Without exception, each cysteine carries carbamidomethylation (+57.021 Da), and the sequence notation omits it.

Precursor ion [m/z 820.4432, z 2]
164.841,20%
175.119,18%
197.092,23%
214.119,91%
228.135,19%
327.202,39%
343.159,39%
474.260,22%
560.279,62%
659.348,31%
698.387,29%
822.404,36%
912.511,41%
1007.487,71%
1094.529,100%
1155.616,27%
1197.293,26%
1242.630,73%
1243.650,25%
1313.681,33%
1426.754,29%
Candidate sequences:
1. VNLASNETIQNAPIR	0.99
Modified residues: none
Monoisotopic mass: 1638.8689 Da
Mass error: +1.8 ppm
Bond coverage: 7 of 14
Observed mass: 1638.872 Da
Order not fixed by the main ion series: V1-N2, N6-E7, T8-I9, Q10-I14
Peak labels:
- 175.119: y1
- 698.387: y6
- 912.511: y8
- 1155.616: y10
- 1242.630: y11
- 1313.681: y12
- 1426.754: y13
- 214.119: b2
- 327.202: b3
- 197.092: b2-NH3
- 228.135: internal-NL

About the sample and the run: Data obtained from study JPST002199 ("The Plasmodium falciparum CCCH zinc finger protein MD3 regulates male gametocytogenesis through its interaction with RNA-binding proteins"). The sample: organism: Plasmodium falciparum. Digest: trypsin. Acquired with HCD fragmentation.